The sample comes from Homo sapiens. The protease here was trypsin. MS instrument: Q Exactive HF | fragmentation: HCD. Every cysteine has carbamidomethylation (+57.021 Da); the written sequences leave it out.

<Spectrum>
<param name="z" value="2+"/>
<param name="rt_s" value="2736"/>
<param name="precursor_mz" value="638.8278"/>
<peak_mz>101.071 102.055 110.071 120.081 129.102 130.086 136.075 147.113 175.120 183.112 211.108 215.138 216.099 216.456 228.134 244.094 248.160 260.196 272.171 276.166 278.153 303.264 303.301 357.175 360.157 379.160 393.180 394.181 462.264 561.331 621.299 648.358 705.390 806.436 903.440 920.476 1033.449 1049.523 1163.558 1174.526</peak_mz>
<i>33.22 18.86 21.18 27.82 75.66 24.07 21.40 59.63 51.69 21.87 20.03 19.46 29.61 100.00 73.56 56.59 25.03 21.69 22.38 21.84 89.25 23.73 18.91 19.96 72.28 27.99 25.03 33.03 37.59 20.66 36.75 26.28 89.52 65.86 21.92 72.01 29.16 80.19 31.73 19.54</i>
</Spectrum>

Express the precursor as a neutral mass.
It comes to 1275.641 Da, via (m/z − 1.00728) × 2.

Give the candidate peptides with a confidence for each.
#1 INENTGSVSVTR (prob. 0.99)

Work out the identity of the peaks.
mz,ion
705.390,y7
1049.523,y10
228.134,b2
920.476,y9
806.436,y8
175.120,y1
462.264,y4
1163.558,y11
648.358,y6
903.440,y9-NH3
276.166,y2
561.331,y5
211.108,b2-NH3
357.175,b3
102.055,imm E

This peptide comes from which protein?
Cadherin-13 (CDH13, P55290), residues 190 to 201.

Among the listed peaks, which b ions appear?
b2 and b3.

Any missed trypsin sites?
The peptide contains none.

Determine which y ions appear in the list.
y1, y2, y4, y5, y6, y7, y8, y9, y10 and y11.